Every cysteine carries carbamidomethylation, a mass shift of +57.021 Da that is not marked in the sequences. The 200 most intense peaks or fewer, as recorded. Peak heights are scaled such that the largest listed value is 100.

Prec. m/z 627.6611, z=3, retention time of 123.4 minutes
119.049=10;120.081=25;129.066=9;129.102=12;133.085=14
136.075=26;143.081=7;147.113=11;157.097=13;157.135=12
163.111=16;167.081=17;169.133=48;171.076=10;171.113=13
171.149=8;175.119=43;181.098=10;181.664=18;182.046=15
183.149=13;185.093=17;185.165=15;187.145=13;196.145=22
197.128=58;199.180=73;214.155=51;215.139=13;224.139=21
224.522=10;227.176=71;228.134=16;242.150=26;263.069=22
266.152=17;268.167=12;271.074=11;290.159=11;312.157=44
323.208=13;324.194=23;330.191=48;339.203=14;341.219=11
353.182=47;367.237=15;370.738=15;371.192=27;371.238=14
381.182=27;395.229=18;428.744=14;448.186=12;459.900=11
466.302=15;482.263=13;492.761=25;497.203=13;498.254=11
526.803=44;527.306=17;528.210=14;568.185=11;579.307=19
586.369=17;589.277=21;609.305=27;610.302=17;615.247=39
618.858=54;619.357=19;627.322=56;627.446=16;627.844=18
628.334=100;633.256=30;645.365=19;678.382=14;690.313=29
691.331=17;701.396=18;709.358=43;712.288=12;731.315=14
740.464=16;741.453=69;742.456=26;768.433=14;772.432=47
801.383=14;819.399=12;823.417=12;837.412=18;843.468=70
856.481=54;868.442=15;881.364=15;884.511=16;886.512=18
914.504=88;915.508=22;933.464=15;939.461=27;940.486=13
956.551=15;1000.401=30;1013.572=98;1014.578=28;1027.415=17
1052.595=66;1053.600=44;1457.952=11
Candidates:
* DM(+15.99)PSVSPVPVDPVAVVEK (0.90)
Elemental formula: C83H137N19O28S
Calculated monoisotopic mass: 1879.9601 Da
Precursor error: +0.7 ppm
Bonds covered: 6 of 17
Neutral mass: 1879.961 Da
Order taken from the database: D1-M2, P3-S6, P7-V8, P9-V10, P12-E17
Fragment assignments: 129.102 (y1-H2O+) | 147.113 (y1+) | 263.069 (b2+) | 428.744 (y8++) | 526.803 (y10++) | 527.306 (y10++ isotope) | 528.210 (b5-H2O+) | 615.247 (b6-H2O+) | 633.256 (b6+) | 741.453 (y7+) | 742.456 (y7+ isotope) | 856.481 (y8+) | 1052.595 (y10+) | 1053.600 (y10+ isotope)

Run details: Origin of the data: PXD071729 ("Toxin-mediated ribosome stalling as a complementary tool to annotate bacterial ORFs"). Species sampled: Mycobacterium tuberculosis H37Rv. Proteins were cut into peptides with trypsin. The spectra were recorded on Orbitrap Eclipse.